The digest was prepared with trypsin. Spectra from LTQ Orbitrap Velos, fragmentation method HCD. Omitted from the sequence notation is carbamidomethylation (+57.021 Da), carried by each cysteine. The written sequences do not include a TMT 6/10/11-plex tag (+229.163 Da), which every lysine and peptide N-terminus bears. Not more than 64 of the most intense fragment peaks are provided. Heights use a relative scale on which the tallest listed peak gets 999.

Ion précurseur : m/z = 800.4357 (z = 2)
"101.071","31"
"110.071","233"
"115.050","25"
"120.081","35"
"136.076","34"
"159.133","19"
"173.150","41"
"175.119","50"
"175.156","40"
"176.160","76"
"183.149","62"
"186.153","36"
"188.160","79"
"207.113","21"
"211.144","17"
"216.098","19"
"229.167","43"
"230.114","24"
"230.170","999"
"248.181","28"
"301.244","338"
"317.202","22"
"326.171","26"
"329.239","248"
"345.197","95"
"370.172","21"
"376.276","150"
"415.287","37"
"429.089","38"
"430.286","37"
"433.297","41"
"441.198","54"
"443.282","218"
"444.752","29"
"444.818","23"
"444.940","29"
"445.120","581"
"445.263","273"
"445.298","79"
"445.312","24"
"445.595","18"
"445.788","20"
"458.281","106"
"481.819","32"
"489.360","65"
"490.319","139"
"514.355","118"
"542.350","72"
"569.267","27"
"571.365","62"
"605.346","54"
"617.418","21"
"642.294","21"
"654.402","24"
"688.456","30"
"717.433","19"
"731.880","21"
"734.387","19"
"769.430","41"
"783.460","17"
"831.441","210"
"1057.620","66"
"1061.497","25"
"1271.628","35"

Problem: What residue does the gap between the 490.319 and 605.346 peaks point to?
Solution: Gap: 115.027 | Match: aspartate (D) | Residue mass: 115.027

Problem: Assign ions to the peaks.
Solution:
* 230.170 = whole tag
* 301.244 = a1
* 329.239 = b1
* 831.441 = y6
* 376.276 = y1
* 490.319 = y3
* 441.198 = int. PIDD
* 605.346 = y4
* 433.297 = y2
* 769.430 = b5
* 415.287 = y2-H2O
* 1271.628 = y10
* 326.171 = int. PID
* 1061.497 = y8
* 654.402 = b4
* 734.387 = y5

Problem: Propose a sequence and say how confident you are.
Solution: VPIDDPEDGGK
Confidence in the match: 99%

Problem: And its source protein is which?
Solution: Legumain (LGMN, Q99538), residues 18 to 28.

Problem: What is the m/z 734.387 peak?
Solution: m/z 734.387 represents y5, namely the last 5 residues (EDGGK), charge 1+.

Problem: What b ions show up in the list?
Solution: b1, b4 and b5.

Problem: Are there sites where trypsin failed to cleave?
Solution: No.